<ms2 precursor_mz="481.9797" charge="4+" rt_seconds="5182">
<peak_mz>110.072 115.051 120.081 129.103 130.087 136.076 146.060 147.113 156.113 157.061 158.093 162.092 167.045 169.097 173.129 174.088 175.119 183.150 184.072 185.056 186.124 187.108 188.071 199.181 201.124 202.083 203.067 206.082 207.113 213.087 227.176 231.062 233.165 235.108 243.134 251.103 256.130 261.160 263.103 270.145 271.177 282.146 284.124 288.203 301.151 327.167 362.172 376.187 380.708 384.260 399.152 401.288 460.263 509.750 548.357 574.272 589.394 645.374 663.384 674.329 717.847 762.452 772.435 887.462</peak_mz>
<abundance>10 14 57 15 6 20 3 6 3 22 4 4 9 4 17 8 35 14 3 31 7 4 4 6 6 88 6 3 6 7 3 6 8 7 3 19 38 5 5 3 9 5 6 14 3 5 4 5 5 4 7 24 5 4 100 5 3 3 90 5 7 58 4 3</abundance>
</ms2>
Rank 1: DDIFSSLEEEGKDRER 99%
PTMs: none
Elemental formula: C79H125N23O33
Calculated mass: 1923.8810 Da
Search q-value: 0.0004
Source protein: Emerin (Emd, O08579)
Stretches of unproven order: I3-F4, S6-L7, G11-D13, R14-E15
What each peak is:
- imm. F, 120.081
- y1-NH3, 158.093
- y1, 175.119
- a2, 203.067
- b2, 231.062
- y6++, 380.708
- y3, 460.263
- y8++, 509.750
- y9++, 574.272
- y11++, 674.329
- y12++, 717.847
Probably mixed in: SNVDFLLR/2 at m/z 482.27, with b2 202.083, y2 288.203, b3 301.151, y3 401.288, y4 548.357, y5 663.384, y6 762.452

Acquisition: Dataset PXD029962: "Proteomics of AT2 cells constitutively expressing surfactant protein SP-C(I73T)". Biological source: Mus musculus. Conditions of this sample: strain: C57BL/6J; material: isolated lung alveolar type 2 cells; genotype: Sftpc I73T knock-in (I73T/CreERT). Digest: trypsin. Spectra from Q Exactive HF, fragmentation method HCD.